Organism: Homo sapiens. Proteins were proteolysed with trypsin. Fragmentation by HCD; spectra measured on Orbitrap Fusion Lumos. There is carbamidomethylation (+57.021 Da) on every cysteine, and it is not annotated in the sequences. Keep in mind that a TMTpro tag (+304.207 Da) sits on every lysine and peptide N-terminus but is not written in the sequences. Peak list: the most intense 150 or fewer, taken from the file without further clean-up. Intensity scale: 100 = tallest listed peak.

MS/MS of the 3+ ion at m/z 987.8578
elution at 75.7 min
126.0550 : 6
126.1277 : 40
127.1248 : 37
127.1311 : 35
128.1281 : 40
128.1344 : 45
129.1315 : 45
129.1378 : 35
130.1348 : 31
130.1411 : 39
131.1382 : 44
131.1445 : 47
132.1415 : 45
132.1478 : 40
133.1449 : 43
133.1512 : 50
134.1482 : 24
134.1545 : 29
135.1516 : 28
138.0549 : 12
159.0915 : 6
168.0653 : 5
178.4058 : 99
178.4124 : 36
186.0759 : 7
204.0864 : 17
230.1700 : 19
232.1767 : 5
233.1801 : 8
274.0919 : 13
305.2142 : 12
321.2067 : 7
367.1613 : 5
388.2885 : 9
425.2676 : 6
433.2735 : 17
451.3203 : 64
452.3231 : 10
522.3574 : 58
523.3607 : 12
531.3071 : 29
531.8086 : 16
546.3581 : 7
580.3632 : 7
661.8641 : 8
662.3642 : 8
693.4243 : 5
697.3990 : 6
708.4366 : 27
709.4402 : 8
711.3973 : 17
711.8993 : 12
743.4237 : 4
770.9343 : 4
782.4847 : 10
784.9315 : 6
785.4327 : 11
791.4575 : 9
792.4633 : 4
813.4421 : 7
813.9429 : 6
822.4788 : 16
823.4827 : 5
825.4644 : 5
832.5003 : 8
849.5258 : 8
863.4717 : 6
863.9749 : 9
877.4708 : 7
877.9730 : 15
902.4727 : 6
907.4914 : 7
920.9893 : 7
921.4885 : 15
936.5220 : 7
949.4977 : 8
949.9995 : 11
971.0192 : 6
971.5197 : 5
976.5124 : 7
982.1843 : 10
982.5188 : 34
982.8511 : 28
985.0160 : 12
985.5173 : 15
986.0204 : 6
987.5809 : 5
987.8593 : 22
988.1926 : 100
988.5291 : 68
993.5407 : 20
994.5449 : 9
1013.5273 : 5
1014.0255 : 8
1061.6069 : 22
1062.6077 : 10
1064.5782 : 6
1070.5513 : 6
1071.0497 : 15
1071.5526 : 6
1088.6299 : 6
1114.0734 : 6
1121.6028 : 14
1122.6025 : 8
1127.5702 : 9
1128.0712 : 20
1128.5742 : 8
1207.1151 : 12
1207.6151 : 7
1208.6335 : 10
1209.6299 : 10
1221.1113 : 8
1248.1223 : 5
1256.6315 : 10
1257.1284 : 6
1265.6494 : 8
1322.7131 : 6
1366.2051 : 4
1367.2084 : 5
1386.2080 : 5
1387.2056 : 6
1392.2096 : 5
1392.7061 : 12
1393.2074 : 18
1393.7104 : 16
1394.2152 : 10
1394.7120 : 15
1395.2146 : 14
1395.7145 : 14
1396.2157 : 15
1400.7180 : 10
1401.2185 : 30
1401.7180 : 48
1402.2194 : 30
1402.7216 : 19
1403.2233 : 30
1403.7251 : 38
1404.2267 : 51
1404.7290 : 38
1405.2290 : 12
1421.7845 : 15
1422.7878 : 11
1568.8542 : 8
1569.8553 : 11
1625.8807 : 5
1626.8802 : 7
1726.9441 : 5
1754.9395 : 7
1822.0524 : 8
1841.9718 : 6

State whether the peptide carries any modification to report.
No reportable modification.

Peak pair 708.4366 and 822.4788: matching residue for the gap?
A gap of 114.0422 fits asparagine (N), residue mass 114.0429.

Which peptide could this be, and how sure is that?
QIFRPDNFVFGQSGAGNNWAK
Est. probability: 99%

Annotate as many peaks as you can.
126.1277 [reporter ion]; 127.1248 [reporter ion]; 127.1311 [reporter ion]; 128.1281 [reporter ion]; 128.1344 [reporter ion]; 129.1315 [reporter ion]; 129.1378 [reporter ion]; 130.1348 [reporter ion]; 130.1411 [reporter ion]; 131.1382 [reporter ion]; 131.1445 [reporter ion]; 132.1415 [reporter ion]; 132.1478 [reporter ion]; 133.1449 [reporter ion]; 133.1512 [reporter ion]; 134.1482 [reporter ion]; 134.1545 [reporter ion]; 135.1516 [reporter ion]; 159.0915 [imm(W)]; 305.2142 [intact tag]; 425.2676 [b4++]; 433.2735 [b1]; 451.3203 [y1]; 452.3231 [y1 13C]; 522.3574 [y2]; 523.3607 [y2 13C]; 531.3071 [b6++]; 531.8086 [b6++ 13C]; 546.3581 [b2]; 661.8641 [b8++]; 662.3642 [b8++ 13C]; 693.4243 [b3]; 708.4366 [y3]; 709.4402 [y3 13C]; 711.3973 [b9++]; 711.8993 [b9++ 13C]; 784.9315 [b10++]; 785.4327 [b10++ 13C]; 813.4421 [b11++]; 813.9429 [b11++ 13C]; 822.4788 [y4]; 823.4827 [y4 13C]; 832.5003 [b4-NH3]; 849.5258 [b4]; 877.4708 [b12++]; 877.9730 [b12++ 13C]; 920.9893 [b13++]; 921.4885 [b13++ 13C]; 936.5220 [y5]; 949.4977 [b14++]; 949.9995 [b14++ 13C]; 976.5124 [y6-NH3]; 982.1843 [p-NH3+++]; 982.5188 [p-NH3+++ 13C]; 982.8511 [p-NH3+++ 13C2]; 985.0160 [b15++]; 985.5173 [b15++ 13C]; 986.0204 [b15++ 13C2]; 987.8593 [p+++]; 993.5407 [y6]; 994.5449 [y6 13C]; 1013.5273 [b16++]; 1014.0255 [b16++ 13C]; 1061.6069 [b6]; 1062.6077 [b6 13C]; 1064.5782 [y7]; 1070.5513 [b17++]; 1071.0497 [b17++ 13C]; 1071.5526 [b17++ 13C2]; 1121.6028 [y8]; 1122.6025 [y8 13C]; 1127.5702 [b18++]; 1128.0712 [b18++ 13C]; 1128.5742 [b18++ 13C2]; 1208.6335 [y9]; 1209.6299 [y9 13C]; 1256.6315 [y20-NH3++]; 1257.1284 [y20-NH3++ 13C]; 1322.7131 [b8]; 1421.7845 [b9]; 1422.7878 [b9 13C]; 1568.8542 [b10]; 1569.8553 [b10 13C]; 1625.8807 [b11]; 1626.8802 [b11 13C]